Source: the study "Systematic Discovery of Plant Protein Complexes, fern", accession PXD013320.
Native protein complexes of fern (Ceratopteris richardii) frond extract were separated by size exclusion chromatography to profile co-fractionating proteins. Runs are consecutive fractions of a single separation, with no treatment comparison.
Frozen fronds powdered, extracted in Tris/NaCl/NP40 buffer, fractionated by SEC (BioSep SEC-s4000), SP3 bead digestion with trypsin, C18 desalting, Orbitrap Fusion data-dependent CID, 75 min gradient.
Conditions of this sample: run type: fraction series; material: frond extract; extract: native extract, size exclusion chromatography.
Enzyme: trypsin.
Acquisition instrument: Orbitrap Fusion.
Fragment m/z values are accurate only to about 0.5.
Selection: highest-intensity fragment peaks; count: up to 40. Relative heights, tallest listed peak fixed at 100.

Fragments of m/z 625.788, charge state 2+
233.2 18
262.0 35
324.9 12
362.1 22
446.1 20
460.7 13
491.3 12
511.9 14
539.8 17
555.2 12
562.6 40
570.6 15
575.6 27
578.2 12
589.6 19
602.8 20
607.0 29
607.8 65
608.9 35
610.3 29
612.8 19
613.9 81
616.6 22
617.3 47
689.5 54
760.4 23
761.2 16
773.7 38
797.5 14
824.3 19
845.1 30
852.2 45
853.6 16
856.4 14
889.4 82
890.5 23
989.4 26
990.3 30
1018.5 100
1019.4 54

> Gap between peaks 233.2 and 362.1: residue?
A gap of 128.9 fits glutamate (E), residue mass 129.0.

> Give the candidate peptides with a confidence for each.
TMEEANEAISR
Assignment confidence: secure
Lower-ranked matches: none close

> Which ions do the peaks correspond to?
233.2 = b2, 262.0 = y2, 362.1 = b3, 446.1 = y4, 491.3 = b4, 575.6 = y10^2 or y5, 616.6 = precursor-18^2, 689.5 = y6, 760.4 = y7, 889.4 = y8, 890.5 = y8 isotope, 989.4 = b9, 1018.5 = y9, 1019.4 = y9 isotope

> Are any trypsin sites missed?
Missed sites: 0.

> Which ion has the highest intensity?
m/z 1018.5 represents y9, namely the last 9 residues (EEANEAISR), charge 1+.